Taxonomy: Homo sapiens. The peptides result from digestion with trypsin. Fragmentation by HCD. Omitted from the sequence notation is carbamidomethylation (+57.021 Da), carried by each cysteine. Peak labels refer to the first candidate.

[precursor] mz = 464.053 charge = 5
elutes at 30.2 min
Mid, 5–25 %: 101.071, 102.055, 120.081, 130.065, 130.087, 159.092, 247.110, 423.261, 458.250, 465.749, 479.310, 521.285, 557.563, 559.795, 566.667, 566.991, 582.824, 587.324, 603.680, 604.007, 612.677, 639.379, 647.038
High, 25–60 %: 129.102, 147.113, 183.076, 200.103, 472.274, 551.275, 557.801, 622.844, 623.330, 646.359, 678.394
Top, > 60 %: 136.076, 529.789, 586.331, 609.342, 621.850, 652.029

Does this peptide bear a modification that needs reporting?
No, nothing to report.

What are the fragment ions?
{"immonium Q": 101.071, "immonium E": 102.055, "y1-H2O": 129.102, "y1-NH3": 130.087, "immonium Y": 136.076, "y1": 147.113, "immonium W": 159.092, "b2-NH3": 183.076, "b2": 200.103, "y8(2+)": 472.274, "y9(2+)": 529.789, "y10(2+)": 586.331, "y15(3+)": 609.342, "y11(2+)": 621.850, "y16(3+)": 652.029, "y12(2+)": 678.394}

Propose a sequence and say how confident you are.
AQYQQRWLAIDANARREVK
P(correct): 99%

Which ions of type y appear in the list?
y1, y8, y9, y10, y11, y12, y15 and y16.